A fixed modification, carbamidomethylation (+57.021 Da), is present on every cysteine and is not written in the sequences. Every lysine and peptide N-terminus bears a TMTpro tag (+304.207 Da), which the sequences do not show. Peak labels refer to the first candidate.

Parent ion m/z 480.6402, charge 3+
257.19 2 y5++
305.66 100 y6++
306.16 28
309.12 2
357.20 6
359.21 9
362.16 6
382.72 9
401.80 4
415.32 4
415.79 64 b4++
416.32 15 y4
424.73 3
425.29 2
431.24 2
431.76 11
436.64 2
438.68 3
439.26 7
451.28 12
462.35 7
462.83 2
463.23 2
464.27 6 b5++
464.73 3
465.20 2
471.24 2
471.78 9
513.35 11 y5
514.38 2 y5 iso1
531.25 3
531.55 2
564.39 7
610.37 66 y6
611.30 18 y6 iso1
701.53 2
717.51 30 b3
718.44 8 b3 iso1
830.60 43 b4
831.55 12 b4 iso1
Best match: IIWLPPVAAR (almost certain)
Formula: C64[13C]7H115N15[15N]2O14
Precursor error: +0.2 ppm
Intensity explained: 71%
Bond coverage: 4 of 9
From protein: MutT1 (KY5_3808, A0A291QBE3)
Neutral mass: 1438.899 Da
Residues whose order the peaks leave open: I1-W3, V7-R10

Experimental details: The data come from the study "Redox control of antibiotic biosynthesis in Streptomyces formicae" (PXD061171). Organism: Streptomyces formicae. The sample: material: whole-cell biomass; medium: SFM agar; time: 5 days growth. The protease here was trypsin. Which instrument and fragmentation? Orbitrap Eclipse and CID. MS2 resolution: low (0.5 m/z tolerance).